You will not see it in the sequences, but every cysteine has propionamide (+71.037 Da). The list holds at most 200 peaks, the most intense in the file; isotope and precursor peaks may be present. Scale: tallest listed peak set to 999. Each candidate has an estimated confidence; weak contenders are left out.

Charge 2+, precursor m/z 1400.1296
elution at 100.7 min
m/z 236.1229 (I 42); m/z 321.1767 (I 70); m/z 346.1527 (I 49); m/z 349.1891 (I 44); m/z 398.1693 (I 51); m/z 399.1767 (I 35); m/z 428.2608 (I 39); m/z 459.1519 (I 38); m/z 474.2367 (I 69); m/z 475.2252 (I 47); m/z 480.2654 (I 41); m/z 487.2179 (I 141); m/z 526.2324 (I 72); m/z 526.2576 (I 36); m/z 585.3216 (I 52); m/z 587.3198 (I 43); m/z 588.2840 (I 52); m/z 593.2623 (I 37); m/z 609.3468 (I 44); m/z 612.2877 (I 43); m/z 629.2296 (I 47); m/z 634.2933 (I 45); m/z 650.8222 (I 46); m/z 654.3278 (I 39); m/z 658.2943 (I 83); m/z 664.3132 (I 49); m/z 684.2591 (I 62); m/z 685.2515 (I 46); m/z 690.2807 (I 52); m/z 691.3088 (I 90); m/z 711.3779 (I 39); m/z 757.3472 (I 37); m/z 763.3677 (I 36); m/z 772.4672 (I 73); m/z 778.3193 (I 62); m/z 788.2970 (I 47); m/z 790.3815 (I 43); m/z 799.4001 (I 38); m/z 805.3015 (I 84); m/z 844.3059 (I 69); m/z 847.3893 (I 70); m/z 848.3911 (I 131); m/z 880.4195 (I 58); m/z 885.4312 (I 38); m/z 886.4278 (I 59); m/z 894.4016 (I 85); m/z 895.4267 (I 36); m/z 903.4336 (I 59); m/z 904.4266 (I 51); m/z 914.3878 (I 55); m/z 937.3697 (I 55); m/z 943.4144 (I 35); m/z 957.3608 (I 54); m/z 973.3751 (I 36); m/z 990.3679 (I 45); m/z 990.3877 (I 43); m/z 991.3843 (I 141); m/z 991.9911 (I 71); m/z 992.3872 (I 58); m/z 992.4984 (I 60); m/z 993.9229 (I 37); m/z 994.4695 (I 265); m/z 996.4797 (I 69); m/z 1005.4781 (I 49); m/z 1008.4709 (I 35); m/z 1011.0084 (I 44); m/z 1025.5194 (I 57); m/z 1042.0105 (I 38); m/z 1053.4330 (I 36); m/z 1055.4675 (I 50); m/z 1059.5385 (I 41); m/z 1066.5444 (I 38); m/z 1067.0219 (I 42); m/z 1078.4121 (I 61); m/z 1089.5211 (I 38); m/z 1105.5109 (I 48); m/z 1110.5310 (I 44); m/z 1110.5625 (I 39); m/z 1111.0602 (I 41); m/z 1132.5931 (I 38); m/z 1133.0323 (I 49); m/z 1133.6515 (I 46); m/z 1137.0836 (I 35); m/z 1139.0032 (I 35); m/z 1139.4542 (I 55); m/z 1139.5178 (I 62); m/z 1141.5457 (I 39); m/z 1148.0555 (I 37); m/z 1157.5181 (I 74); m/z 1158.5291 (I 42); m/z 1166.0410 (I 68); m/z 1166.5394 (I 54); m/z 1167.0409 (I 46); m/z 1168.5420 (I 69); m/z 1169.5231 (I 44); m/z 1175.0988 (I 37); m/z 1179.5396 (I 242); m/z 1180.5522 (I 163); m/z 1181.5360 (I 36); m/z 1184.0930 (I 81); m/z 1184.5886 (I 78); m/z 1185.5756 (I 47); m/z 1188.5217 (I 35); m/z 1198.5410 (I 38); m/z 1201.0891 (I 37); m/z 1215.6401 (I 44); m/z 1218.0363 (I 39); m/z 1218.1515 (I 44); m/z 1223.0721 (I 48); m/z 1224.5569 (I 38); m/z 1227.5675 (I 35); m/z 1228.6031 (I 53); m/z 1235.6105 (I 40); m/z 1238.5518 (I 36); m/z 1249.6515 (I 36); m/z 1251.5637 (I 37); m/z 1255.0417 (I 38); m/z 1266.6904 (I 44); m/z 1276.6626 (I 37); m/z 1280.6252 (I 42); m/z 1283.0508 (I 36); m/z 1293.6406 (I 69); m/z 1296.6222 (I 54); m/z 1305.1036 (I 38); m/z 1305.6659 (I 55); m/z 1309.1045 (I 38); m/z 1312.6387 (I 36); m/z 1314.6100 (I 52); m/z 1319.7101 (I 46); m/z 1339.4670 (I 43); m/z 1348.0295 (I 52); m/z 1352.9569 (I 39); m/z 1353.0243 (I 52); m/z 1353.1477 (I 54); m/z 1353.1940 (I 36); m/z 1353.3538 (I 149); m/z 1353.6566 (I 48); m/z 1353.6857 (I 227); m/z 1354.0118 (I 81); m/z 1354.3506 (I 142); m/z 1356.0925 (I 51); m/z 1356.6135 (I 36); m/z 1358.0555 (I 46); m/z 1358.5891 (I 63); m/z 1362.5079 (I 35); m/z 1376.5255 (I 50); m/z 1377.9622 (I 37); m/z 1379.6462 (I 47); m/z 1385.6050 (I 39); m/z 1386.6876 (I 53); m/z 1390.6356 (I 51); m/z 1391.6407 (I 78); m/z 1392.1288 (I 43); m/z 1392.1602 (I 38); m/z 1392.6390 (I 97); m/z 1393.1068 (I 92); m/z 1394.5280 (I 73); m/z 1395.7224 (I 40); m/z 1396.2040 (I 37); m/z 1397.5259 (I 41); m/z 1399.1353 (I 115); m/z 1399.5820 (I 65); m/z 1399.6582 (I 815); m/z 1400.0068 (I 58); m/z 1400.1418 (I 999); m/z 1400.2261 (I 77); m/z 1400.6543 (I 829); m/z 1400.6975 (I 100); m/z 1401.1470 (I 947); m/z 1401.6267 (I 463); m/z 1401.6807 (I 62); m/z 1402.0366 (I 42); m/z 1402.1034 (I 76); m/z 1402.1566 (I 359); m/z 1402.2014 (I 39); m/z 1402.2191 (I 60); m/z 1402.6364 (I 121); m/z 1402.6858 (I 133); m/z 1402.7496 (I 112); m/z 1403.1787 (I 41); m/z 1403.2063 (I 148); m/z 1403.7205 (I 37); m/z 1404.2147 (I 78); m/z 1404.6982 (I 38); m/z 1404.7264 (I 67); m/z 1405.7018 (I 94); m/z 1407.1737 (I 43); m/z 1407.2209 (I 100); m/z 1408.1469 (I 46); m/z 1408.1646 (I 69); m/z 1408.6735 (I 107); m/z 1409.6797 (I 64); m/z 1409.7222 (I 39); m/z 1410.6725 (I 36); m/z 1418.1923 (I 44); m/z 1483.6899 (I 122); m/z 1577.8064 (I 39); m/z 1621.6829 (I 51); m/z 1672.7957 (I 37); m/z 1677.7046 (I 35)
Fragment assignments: 487.22 is y4; 634.29 is y5 +F; 691.31 is y6 +G; 790.38 is y7 +V; 847.39 is y8 +G; 994.47 is y9 +F; 1179.54 is y11 +GQ; 1405.70 is y13 +LI; 690.28 is b6; 805.30 is b7 +D; 990.37 is b9 +GQ; 1394.53 is b13; 1677.70 is b16 +LIG; 1105.51 is y10-17; 844.31 is b8-18; 1376.53 is b13-18; 1391.64 is prec-17^2; 398.17 is int(FYS); 1180.55 is y11+i
Peptide candidates:
* MTEAQEDGQSTSELIGQFGVGFYSAF, good
Mods: none; Elemental formula: C123H179N29O44S; Precursor mass error: +2.3 ppm; Bond coverage: 12 of 25; Protein match: Endoplasmin (HSP90B1, P14625); Taxon: Homo sapiens; Measured neutral mass: 2798.245 Da; Termini: one end was not made by the enzyme

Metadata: Material from Homo sapiens was analysed. The sample was digested using trypsin. The spectra were recorded on timsTOF Pro.